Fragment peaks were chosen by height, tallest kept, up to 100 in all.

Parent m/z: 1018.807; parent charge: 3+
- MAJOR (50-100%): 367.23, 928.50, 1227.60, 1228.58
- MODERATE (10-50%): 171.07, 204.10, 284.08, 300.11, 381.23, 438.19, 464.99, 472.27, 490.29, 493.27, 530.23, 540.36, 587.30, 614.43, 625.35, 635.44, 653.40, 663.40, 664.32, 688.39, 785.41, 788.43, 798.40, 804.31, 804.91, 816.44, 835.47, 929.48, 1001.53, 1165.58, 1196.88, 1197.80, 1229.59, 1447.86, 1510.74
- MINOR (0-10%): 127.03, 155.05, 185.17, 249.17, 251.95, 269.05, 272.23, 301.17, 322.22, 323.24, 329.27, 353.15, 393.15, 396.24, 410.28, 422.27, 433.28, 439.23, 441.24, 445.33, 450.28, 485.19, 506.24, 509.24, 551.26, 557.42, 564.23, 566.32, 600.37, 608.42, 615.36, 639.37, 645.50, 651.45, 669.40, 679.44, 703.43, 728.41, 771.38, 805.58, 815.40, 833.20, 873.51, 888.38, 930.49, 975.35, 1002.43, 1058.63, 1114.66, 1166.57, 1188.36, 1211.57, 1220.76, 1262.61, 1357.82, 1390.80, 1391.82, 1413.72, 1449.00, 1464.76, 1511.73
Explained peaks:
m/z 272.23: y2 +PR
m/z 329.27: y3 +G
m/z 557.42: y5 +PM
m/z 815.40: y9
m/z 928.50: y10 +P[Oxidation]
m/z 464.99: y10++
m/z 1114.66: y12 +GE
m/z 1227.60: y13 +P[Oxidation]
m/z 1413.72: y15 +GE
m/z 1510.74: y16 +P
m/z 804.31: y17++ +P
m/z 833.20: y18++ +G
m/z 1196.88: y25++
m/z 1357.82: y29++
m/z 171.07: b2 +GL
m/z 284.08: b3 +P[Oxidation]
m/z 438.19: b5 +GP
m/z 663.40: b8 +PGA
m/z 1058.63: b12
m/z 1262.61: b14 +GF
m/z 1390.80: b15 +Q
m/z 1447.86: b16 +G
m/z 540.36: y5-NH3
m/z 798.40: y9-NH3
m/z 323.24: b4-H2O
m/z 410.28: a5
m/z 635.44: a8
m/z 614.43: y6 or y13++
m/z 439.23: b5 iso1
m/z 664.32: b8 iso1
m/z 929.48: y10 iso1
m/z 1228.58: y13 iso1
m/z 1391.82: b15 iso1
m/z 1449.00: b16 iso1
m/z 1511.73: y16 iso1
Assignment: GLP[Oxidation]GPPGAP[Oxidation]GPQGFQGPPGEP[Oxidation]GEP[Oxidation]GGSGPMGPR 0.55 or GLP[Oxidation]GPP[Oxidation]GAPGPQGFQGPPGEP[Oxidation]GEP[Oxidation]GGSGPMGPR 0.20
The doubt is over which residue is modified.

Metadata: The sample derives from Mus musculus. Conditions of this sample: strain: C57BL/6J; material: sciatic nerve myelin fraction (pooled nerves); extract: myelin isolated by sucrose gradient ultracentrifugation. The proteins had been digested by trypsin. Instrument: Orbitrap Fusion Lumos; fragmentation: HCD. MS2 resolution: low (0.5 m/z tolerance).